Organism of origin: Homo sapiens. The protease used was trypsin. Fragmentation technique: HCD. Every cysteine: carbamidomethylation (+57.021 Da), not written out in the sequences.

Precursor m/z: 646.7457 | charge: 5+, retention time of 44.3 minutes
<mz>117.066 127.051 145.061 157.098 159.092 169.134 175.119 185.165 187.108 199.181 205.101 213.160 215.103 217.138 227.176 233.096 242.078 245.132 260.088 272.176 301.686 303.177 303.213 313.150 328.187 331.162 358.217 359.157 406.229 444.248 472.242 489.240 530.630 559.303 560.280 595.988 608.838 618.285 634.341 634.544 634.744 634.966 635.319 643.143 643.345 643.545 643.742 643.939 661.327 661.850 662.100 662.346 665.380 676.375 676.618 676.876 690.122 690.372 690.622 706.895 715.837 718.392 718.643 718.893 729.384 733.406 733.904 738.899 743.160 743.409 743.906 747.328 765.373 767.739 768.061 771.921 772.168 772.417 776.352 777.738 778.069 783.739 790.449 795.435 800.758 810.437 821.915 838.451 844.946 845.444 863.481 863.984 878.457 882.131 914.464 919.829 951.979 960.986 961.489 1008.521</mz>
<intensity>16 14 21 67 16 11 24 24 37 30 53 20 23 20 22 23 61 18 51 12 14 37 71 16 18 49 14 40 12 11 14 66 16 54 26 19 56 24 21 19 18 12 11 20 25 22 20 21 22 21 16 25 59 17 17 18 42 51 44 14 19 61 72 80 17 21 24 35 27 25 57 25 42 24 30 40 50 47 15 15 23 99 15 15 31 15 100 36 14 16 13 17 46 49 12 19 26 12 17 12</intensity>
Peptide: GSDVIIMLVGNKTDLADKRQITIEEGEQR via the M+1 peak 90%
Mods: none | Formula: C136H234N40O48S | Theoretical neutral mass: 3227.6820 Da | Backbone bonds with an ion: 16 of 28 | From protein: Ras-related protein Rab-6B (RAB6B, Q9NRW1) | Location: 116-144 | Taxon: Homo sapiens | Measured neutral mass: 3228.692 Da (M+1 peak)
Matched peaks: [(117.066, "a2"), (127.051, "b2-H2O"), (145.061, "b2"), (175.119, "y1"), (242.078, "b3-H2O"), (260.088, "b3"), (303.177, "y2"), (328.187, "int(DVI)"), (331.162, "a4"), (358.217, "int(IIM)"), (359.157, "b4"), (444.248, "a5"), (472.242, "b5"), (489.240, "y4"), (595.988, "y15+++"), (618.285, "y5"), (643.143, "parent-NH3^5"), (643.345, "parent-NH3^5 isotope"), (643.545, "parent-NH3^5 2nd isotope"), (643.742, "parent-NH3^5 3rd isotope"), (676.375, "b19+++"), (743.906, "y12++"), (747.328, "y6"), (767.739, "y20+++"), (800.758, "y21+++"), (838.451, "y22+++"), (882.131, "y23+++"), (919.829, "y24+++")]